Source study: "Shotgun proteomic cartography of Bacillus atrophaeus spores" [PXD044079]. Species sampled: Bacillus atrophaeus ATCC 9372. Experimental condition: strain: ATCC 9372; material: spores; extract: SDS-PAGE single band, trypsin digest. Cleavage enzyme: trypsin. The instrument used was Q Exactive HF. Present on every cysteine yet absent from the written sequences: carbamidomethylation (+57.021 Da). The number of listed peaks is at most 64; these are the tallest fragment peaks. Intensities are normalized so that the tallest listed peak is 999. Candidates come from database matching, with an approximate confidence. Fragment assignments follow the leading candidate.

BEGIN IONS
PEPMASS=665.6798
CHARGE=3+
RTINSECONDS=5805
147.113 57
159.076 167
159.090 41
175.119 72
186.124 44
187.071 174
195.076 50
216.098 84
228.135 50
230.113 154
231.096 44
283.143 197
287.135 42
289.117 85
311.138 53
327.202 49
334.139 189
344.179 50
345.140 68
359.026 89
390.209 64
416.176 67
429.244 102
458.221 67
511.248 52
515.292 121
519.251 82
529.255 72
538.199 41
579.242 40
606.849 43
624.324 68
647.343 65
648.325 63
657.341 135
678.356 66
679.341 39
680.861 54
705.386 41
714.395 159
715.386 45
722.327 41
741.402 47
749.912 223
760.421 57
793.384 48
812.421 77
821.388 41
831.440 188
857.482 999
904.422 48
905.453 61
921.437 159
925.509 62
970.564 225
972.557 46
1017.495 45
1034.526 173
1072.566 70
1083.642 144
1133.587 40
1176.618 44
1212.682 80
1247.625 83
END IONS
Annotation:
- y1, 175.12
- y4, 390.21
- y5, 519.25
- y6, 647.34
- y7, 760.42
- y8, 857.48
- y8^2+, 429.24
- y9, 970.56
- y10, 1083.64
- y11, 1212.68
- y11^2+, 606.85
- y13^2+, 714.40
- y14^2+, 749.91
- y15^2+, 831.44
- b2, 187.07
- b3, 334.14
- y13-H2O^2+, 705.39
- y14-NH3^2+, 741.40
- a2, 159.08
- internal-NT, 216.10
- internal-TE, 231.10
- internal-FY-CO, 283.14
- internal-ANT, 287.14
- internal-FY, 311.14
- internal-TEI, 344.18
- internal-NTE, 345.14
- internal-ANTE, 416.18
- internal-NTEI, 458.22
Suggested sequence: DAFYANTEIIPLKESAGR
Posterior probability: 99%
PTMs: none | Error: +3.3 ppm | Intensity explained: 61% | Residues the ladder does not order: D1-A2, N6-T7, S15-G17